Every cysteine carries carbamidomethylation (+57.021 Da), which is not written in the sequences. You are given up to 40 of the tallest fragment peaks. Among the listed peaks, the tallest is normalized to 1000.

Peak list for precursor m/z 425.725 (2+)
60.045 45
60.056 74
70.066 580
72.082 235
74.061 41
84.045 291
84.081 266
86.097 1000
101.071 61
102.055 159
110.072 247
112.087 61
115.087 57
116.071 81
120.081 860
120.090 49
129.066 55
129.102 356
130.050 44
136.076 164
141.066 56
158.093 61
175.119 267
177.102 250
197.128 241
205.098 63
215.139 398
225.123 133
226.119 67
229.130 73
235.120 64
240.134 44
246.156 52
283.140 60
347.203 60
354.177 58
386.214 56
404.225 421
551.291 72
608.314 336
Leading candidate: ELGFGTAR
Confidence in the match: 0.99
Calculated monoisotopic mass: 849.4345 Da; Intensity explained: 62%; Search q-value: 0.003; Order taken from the database: E1-L2
Peak identities:
ion	m/z
T immonium	74.06
E-H2O immonium	84.05
L/I immonium	86.10
a1	102.06
R-NH3 immonium	112.09
F immonium	120.08
y1-NH3	158.09
y1	175.12
internal GF-CO	177.10
internal GF	205.10
a2	215.14
b2-H2O	225.12
y2-NH3	229.13
y2	246.16
y3	347.20
y4-H2O	386.21
y4	404.23
y5	551.29
y6	608.31

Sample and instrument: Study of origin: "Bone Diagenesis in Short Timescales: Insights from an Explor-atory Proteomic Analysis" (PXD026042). Species sampled: Rattus rattus. Sample conditions: material: limb bone; extract: acid-insoluble guanidine hydrochloride extract. Digestion was done with trypsin. MS used: Q Exactive HF.